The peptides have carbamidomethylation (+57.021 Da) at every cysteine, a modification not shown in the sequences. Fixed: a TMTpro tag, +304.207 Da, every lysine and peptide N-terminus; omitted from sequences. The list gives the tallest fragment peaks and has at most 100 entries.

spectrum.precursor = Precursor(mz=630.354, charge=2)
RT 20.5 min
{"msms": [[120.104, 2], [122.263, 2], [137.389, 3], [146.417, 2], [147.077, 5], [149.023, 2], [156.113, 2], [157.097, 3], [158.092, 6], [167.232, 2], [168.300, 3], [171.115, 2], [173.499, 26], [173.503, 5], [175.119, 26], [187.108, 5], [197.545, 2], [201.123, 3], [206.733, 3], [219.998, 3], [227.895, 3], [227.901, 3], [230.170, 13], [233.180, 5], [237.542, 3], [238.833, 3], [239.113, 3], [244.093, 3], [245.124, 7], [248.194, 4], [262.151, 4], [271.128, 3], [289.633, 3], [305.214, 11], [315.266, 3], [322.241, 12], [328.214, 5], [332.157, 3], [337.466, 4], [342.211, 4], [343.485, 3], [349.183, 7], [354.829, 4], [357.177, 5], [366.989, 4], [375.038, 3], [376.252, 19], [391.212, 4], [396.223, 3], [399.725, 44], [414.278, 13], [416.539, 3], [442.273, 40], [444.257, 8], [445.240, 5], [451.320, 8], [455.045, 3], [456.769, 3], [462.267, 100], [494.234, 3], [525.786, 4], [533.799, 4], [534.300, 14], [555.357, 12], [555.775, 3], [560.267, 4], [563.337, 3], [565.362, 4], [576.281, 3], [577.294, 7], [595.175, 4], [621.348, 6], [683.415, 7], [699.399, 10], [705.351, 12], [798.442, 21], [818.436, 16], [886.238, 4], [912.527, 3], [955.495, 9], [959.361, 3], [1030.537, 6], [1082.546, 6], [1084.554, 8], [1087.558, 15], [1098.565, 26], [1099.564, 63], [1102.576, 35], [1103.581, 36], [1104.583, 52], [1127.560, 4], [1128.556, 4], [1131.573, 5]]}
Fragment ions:
175.119 → y1
262.151 → y2
349.183 → y3
462.267 → y4
577.294 → y5
705.351 → y6
818.436 → y7
442.273 → b1
555.357 → b2
683.415 → b3
798.442 → b4
399.725 → b4++
158.092 → y1-NH3
245.124 → y2-NH3
332.157 → y3-NH3
444.257 → y4-H2O
445.240 → y4-NH3
560.267 → y5-NH3
391.212 → b4-NH3++
414.278 → a1
621.348 → p-H2O++
201.123 → LS internal
244.093 → QD internal
357.177 → LQD internal
305.214 → cleaved tag
Call: HLQDLSSR (probable); else HIQDLSSR (outside chance)
Monoisotopic mass: 1258.6954 Da | Neutral mass: 1258.693 Da | Order taken from the database: none

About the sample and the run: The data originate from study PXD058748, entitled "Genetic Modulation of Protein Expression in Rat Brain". Taxon: Rattus norvegicus. Sample details: material: whole brain. The peptides result from digestion with trypsin. Fragmentation by HCD; spectra measured on Orbitrap Fusion.